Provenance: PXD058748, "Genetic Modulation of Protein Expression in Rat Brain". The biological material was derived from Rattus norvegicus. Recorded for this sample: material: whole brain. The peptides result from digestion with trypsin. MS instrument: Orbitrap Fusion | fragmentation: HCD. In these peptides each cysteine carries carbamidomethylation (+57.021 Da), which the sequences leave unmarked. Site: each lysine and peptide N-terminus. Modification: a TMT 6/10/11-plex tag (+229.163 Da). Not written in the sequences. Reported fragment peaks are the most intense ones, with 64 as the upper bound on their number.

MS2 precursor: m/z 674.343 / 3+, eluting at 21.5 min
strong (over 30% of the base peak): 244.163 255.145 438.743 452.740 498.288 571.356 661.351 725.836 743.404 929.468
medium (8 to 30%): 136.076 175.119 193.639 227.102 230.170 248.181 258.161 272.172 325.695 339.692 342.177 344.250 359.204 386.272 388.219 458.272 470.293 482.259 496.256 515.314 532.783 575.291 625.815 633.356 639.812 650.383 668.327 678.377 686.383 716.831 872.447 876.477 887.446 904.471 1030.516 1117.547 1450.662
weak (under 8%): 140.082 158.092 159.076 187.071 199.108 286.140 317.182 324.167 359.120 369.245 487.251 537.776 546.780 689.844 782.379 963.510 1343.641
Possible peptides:
1. REYPESTGEGDLVSPR - 99%
PTMs: only the fixed ones | Chemical formula: C83[13C]4H138N23[15N]O31 | Monoisotopic mass: 2020.0064 Da | Bonds covered: 15 of 15 | Protein match: G protein-regulated inducer of neurite outgrowth 1 (Gprin1, A0A8I6AJM0) | Species: Rattus norvegicus | Neutral mass: 2020.007 Da | Residues the ladder does not order: none
Peak assignments: 136.076 = imm(Y); 158.092 = y1-NH3; 159.076 = int. TG; 175.119 = y1; 187.071 = int. GE; 193.639 = b1++; 199.108 = int. PE-CO; 227.102 = int. PE; 230.170 = tag ion; 255.145 = y2-NH3; 258.161 = b2++; 272.172 = y2; 286.140 = int. GDL; 339.692 = b3++; 342.177 = y3-NH3; 359.120 = int. GEGD; 359.204 = y3; 386.272 = b1; 388.219 = b4++; 452.740 = b5++; 458.272 = y4; 487.251 = b6-H2O++; 496.256 = b6++; 498.288 = b2-NH3; 515.314 = b2; 537.776 = b7-H2O++; 546.780 = b7++; 571.356 = y5; 575.291 = b8++; 639.812 = b9++; 650.383 = a3; 661.351 = b3-NH3; 668.327 = b10++; 678.377 = b3; 686.383 = y6; 716.831 = b11-H2O++; 725.836 = b11++; 743.404 = y7; 782.379 = b12++; 872.447 = y8; 876.477 = a5; 887.446 = b5-NH3; 904.471 = b5; 929.468 = y9; 1030.516 = y10; 1117.547 = y11; 1343.641 = y13; 1450.662 = b11